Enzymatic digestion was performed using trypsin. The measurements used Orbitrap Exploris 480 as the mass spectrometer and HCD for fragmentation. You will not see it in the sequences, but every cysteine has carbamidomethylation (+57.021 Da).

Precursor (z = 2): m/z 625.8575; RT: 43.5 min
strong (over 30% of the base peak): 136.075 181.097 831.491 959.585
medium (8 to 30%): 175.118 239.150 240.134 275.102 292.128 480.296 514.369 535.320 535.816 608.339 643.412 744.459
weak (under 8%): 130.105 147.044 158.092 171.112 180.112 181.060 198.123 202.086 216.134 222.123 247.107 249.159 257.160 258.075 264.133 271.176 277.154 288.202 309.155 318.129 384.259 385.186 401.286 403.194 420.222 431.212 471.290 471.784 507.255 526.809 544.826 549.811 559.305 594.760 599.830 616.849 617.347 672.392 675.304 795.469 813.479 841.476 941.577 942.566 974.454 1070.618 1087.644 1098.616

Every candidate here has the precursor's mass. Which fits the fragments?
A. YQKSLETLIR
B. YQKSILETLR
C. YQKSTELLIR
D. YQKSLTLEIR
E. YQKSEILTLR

The answer is C. Per candidate, the matched b and y ions number 11 for A, 10 for B, 13 for C, 10 for D and 10 for E.

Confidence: 99%
Explained peaks:
imm. Y	136.075
y1-NH3	158.092
y1	175.118
internal KS-H2O	198.123
internal KS	216.134
internal QK	257.160
a2	264.133
y2-NH3	271.176
b2-NH3	275.102
y2	288.202
b2	292.128
internal STE	318.129
y3-NH3	384.259
y3	401.286
b3-NH3	403.194
b3	420.222
internal STEL	431.212
y8-H2O++	471.290
y8-NH3++	471.784
y8++	480.296
b4	507.255
y4	514.369
y9-H2O++	535.320
y9-NH3++	535.816
parent-H2O++	616.849
parent-NH3++	617.347
y5	643.412
y6	744.459
y7-H2O	813.479
y7	831.491
y8-H2O	941.577
y8-NH3	942.566
y8	959.585
y9-NH3	1070.618
y9	1087.644